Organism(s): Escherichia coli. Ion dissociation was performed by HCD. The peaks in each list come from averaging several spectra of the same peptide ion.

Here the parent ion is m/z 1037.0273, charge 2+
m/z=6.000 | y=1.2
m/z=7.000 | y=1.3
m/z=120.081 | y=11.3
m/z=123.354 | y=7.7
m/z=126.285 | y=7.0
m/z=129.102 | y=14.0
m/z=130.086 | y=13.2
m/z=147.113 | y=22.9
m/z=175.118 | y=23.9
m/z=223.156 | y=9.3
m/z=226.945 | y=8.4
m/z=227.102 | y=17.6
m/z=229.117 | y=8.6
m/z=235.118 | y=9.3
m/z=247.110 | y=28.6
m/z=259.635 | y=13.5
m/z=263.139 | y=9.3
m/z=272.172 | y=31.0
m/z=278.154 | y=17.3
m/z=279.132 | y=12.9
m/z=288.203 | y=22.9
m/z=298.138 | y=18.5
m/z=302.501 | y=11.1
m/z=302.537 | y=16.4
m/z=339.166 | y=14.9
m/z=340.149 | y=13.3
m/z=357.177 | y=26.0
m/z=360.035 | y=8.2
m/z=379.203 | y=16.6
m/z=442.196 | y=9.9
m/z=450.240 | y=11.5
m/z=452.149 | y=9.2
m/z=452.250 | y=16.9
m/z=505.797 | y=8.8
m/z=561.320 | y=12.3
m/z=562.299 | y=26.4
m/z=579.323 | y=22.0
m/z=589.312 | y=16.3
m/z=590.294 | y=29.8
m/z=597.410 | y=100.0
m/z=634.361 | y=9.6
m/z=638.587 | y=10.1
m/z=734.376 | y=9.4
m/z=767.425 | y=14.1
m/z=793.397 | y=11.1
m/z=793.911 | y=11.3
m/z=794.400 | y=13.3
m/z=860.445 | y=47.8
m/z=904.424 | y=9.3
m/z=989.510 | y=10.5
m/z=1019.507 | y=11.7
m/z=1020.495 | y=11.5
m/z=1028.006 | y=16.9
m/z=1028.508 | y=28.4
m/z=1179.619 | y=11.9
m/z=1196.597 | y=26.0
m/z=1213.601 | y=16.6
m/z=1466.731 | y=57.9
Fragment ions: 147.11 y1, 278.15 y2, 379.20 y3, 450.24 y4, 634.36 y6, 860.45 y8, 1466.73 y13, 357.18 b3, 1213.60 b10, 129.10 y1-H2O, 130.09 y1-NH3, 793.40 y14-H2O++, 339.17 b3-H2O, 340.15 b3-NH3, 452.25 b4-H2O, 589.31 b5-H2O, 590.29 b5-NH3, 1028.51 prec-NH3++, 227.10 PE internal, 229.12 VE internal, 235.12 HP internal, 298.14 PEA internal, 120.08 F immonium, 793.91 y14-H2O++ iso1, 794.40 y14-H2O++ iso2
Candidate peptides:
1) QVELHPYFAQPEALATMK (0.90)
Modified residues: none; Formula: C95H145N23O27S; Bonds covered: 8 of 17